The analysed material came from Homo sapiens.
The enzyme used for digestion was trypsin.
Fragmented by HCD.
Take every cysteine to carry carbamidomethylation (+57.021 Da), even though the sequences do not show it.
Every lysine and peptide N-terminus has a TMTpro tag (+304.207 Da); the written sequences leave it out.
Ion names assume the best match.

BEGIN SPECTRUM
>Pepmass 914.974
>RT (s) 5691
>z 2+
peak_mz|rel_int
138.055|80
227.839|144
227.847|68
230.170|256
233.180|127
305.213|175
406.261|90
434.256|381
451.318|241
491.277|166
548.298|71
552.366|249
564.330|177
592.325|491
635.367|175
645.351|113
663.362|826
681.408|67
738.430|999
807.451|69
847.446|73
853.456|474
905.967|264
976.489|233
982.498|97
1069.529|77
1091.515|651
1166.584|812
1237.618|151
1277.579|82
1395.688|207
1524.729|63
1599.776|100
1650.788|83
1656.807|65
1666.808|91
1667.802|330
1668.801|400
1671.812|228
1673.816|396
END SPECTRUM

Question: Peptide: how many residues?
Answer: Peptide length = 12 residues.

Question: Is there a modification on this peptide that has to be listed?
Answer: Yes, namely deamidation on N8.

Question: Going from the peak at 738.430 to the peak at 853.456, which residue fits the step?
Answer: It works out to 115.026, which fits asparagine (N) with deamidation (residue mass 115.027).

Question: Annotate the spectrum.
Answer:
451.318	y1 +K
552.366	y2 +T
681.408	y3 +E
738.430	y4 +G
853.456	y5 +N(deam)
982.498	y6 +E
1069.529	y7 +S
1166.584	y8 +P
1237.618	y9 +A
1395.688	y11 +GT
434.256	b1 +E
491.277	b2 +G
592.325	b3 +T
663.362	b4 +A
847.446	b6 +PS
976.489	b7 +E
1091.515	b8 +N(deam)
1277.579	b10 +GE
645.351	b4-H2O
406.261	a1
564.330	a3
635.367	a4
905.967	p-H2O 2+
305.213	whole tag

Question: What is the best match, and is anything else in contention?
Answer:
#1 EGTAPSEN(deam)GETK, probability 0.99

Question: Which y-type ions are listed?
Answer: y1, y2, y3, y4, y5, y6, y7, y8, y9 and y11.

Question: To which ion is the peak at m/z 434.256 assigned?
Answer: The peak at m/z 434.256 is the ion b1, which here means the first residue (E), charge 1+.